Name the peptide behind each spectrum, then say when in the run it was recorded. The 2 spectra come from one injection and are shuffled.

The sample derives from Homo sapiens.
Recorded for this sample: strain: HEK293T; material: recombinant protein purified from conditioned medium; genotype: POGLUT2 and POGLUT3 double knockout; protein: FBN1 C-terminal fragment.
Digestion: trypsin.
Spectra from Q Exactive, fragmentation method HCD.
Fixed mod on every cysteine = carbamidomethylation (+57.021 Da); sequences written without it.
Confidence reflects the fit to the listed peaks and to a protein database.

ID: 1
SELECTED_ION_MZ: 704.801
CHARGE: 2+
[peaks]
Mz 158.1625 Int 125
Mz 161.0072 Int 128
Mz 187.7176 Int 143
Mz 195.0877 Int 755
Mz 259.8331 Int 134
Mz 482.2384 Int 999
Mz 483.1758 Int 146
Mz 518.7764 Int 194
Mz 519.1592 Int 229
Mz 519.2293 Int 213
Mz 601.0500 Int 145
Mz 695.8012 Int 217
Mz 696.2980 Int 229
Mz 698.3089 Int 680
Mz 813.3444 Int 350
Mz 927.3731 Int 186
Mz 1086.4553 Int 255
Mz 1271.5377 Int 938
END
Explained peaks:
ion	m/z
y4	482.2384
y6	698.3089
y7	813.3444
y9	1086.4553
y11	1271.5377
b2	195.0877
b4	483.1758
b8	927.3731
p-H2O 2+	695.8012
p-NH3 2+	696.2980
Interpretation: HGQCIN[+0.9840]TDGSYR
Certainty: 0.99
Close rivals: none found
RT: 12.4 min

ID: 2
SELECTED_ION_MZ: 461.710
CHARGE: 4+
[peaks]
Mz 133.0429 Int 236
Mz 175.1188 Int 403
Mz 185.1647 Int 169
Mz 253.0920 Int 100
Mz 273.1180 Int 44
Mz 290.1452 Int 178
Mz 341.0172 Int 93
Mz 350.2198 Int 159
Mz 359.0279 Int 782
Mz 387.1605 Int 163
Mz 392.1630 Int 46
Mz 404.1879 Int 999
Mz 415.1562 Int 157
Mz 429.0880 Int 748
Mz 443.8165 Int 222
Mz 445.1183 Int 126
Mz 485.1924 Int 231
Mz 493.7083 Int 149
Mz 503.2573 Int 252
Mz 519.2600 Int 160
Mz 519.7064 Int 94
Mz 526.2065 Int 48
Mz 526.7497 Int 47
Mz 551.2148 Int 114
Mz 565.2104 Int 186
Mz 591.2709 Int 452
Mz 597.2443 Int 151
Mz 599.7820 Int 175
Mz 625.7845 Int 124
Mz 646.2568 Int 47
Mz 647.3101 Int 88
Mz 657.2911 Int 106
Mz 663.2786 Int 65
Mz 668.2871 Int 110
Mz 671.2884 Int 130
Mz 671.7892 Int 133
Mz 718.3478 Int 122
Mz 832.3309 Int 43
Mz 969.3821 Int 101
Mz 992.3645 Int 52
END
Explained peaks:
ion	m/z
y1	175.1188
y2	290.1452
y3	404.1879
y4	503.2573
b3	350.2198
b9 2+	526.7497
b10 2+	591.2709
b11 2+	671.2884
y2-NH3	273.1180
y3-NH3	387.1605
y5-NH3	646.2568
y7-NH3	832.3309
a2	185.1647
int HD	253.0920
Imm-C(cam)	133.0429
b11 2+ iso1	671.7892
Interpretation: VIHDVCRN[+0.9840]GECVNDR
Certainty: 0.90
Close rivals: none found
RT: 12.1 min